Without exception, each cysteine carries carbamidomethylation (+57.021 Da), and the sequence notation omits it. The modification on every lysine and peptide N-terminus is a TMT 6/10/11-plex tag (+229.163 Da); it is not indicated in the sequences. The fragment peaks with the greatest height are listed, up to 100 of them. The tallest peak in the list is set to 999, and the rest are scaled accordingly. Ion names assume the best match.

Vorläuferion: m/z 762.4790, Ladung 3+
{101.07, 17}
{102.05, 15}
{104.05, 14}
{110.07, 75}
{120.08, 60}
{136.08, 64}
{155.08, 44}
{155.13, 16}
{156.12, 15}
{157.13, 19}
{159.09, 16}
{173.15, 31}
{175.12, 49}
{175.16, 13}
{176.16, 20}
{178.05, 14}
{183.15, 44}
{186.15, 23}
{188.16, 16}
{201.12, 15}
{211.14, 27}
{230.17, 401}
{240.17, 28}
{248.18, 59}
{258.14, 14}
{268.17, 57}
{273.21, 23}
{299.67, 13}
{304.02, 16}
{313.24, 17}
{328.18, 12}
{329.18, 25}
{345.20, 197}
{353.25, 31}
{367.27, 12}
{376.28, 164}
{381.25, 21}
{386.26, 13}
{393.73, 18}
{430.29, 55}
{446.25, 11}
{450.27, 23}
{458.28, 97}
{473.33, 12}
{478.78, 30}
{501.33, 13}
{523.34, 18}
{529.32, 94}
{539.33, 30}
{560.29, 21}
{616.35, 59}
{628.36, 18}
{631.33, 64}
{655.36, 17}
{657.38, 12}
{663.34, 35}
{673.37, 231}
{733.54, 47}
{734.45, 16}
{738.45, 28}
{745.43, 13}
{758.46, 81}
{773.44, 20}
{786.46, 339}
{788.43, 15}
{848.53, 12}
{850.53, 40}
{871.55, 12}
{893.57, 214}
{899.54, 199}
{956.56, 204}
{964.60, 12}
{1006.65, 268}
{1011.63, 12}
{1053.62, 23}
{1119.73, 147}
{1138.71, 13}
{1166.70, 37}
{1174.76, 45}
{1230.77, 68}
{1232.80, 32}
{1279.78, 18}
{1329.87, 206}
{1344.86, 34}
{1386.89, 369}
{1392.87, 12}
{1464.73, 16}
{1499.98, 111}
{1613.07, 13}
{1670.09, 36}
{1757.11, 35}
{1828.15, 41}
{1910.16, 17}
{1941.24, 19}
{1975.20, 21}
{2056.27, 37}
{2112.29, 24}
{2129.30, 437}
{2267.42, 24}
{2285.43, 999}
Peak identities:
mz,ion
376.28,y1 +K
733.54,y2 +K
367.27,y2^2
893.57,y3 +C
1006.65,y4 +I
1119.73,y5 +I
1329.87,y7 +PL
1386.89,y8 +G
1499.98,y9 +I
1613.07,y10 +L
1670.09,y11 +G
1757.11,y12 +S
1828.15,y13 +A
1941.24,y14 +I
345.20,b1 +D
458.28,b2 +I
529.32,b3 +A
616.35,b4 +S
673.37,b5 +G
786.46,b6 +L
899.54,b7 +I
956.56,b8 +G
1053.62,b9 +P
1166.70,b10 +L
1279.78,b11 +I
1392.87,b12 +I
1910.16,b14 +CK
655.36,b5-18
430.29,a2
501.33,a3
758.46,a6
871.55,a7
2285.43,precursor
155.08,int. GP
183.15,int. PL-28
211.14,int. PL
258.14,int. SGL
268.17,int. IGP
329.18,int. IASG
381.25,int. LIGP
230.17,tag ion
First choice: DIASGLIGPLIICKK
Est. probability: 99%
Runners-up: none
PTMs: only the fixed ones
Molecular formula: C96[13C]12H188N21[15N]3O26S
Error: -0.4 ppm
Share of listed intensity explained: 72%
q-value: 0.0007
Protein match: Ceruloplasmin (CP, P00450)
Position in protein: 188-202
Organism: Homo sapiens
Precursor neutral mass: 2284.415 Da

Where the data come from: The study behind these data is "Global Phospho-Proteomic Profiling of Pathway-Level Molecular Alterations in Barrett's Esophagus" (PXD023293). The material is from Homo sapiens. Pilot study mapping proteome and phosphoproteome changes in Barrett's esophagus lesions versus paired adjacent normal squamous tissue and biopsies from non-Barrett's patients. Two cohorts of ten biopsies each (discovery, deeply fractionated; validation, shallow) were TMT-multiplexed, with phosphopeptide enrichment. Enzyme used for proteolysis: trypsin. Which instrument? Q Exactive HF-X. Where isotope peaks gave a fragment's charge, it was converted to its singly charged m/z.